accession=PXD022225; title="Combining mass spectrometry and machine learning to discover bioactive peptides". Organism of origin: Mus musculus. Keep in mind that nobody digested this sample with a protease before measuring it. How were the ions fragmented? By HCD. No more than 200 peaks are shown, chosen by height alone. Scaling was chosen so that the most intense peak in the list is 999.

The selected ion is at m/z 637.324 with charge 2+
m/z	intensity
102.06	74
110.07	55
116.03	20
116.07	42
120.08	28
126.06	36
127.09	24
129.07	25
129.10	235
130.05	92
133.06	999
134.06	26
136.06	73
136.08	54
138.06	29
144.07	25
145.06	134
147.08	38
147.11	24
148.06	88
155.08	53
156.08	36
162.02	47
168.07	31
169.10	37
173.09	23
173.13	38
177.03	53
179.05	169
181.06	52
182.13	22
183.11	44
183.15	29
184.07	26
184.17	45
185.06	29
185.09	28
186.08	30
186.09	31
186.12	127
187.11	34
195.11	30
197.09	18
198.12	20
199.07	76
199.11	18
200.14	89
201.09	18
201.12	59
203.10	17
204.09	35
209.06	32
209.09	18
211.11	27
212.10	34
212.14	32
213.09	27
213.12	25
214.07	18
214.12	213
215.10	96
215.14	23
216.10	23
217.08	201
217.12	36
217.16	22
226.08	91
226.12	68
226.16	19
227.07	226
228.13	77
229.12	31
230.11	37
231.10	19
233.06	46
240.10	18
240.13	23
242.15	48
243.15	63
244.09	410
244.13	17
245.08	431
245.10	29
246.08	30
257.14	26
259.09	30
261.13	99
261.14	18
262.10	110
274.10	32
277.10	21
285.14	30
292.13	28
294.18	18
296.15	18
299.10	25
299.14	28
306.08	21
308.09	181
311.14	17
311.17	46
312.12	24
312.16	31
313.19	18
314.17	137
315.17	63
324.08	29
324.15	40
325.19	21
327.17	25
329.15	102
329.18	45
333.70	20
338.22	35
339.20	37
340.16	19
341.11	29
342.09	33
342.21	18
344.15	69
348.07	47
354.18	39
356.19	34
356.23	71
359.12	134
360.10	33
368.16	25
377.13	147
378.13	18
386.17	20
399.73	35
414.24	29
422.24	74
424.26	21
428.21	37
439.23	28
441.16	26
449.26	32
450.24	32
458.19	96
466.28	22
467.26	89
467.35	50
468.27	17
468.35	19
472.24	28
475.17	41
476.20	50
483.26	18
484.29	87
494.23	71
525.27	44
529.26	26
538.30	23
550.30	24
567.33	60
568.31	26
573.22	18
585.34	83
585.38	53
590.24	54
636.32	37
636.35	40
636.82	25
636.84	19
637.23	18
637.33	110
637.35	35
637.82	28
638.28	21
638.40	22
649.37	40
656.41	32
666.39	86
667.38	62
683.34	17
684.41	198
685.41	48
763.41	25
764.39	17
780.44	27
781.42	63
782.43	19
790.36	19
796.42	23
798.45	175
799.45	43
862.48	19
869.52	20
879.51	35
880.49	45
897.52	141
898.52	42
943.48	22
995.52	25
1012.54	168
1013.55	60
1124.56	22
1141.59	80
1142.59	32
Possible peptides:
#1 KNLQTVNVDEN 0.99
Modifications: none | Share of listed intensity explained: 56% | Protein match: Large ribosomal subunit protein eL31 (Rpl31, P62900) | Protein positions: 115-125 | Species: Mus musculus | Measured neutral mass: 1272.633 Da | Order not fixed by the main ion series: K1-N2
Marked peaks:
102.06: immonium E
116.03: y1-NH3
133.06: y1
134.06: y1 13C
173.13: int TV-CO
183.11: int TV-H2O
186.12: int VN-CO
187.11: int VD-CO
200.14: int NL-CO
201.12: int TV
212.10: int QT-H2O
214.12: int VN
215.10: int VD
226.12: b2-NH3
228.13: int NL
230.11: int QT
242.15: int LQ
243.15: b2
244.09: y2-H2O
245.08: y2-NH3
245.10: y2-H2O 13C
246.08: y2-NH3 13C
262.10: y2
311.17: int QTV-H2O
313.19: int VNV
315.17: int TVN
329.15: int NVD
329.18: int QTV
333.70: b6-H2O(2+)
338.22: b3-H2O
339.20: b3-NH3
344.15: int VDE
356.19: int NLQ
356.23: b3
359.12: y3-H2O
360.10: y3-NH3
377.13: y3
378.13: y3 13C
399.73: b7(2+)
414.24: int TVNV
428.21: int VNVD
449.26: b8(2+)
458.19: y4-H2O
466.28: b4-H2O
467.26: b4-NH3
468.27: b4-NH3 13C
476.20: y4
484.29: b4
567.33: b5-H2O
568.31: b5-NH3
573.22: y5-NH3
585.34: b5
590.24: y5
637.33: parent(2+)
656.41: a6
666.39: b6-H2O
667.38: b6-NH3
684.41: b6
685.41: b6 13C
780.44: b7-H2O
781.42: b7-NH3
782.43: b7-NH3 13C
790.36: y7
798.45: b7
799.45: b7 13C
869.52: a8
879.51: b8-H2O
880.49: b8-NH3
897.52: b8
898.52: b8 13C
995.52: b9-NH3
1012.54: b9
1013.55: b9 13C
1124.56: b10-NH3
1141.59: b10
1142.59: b10 13C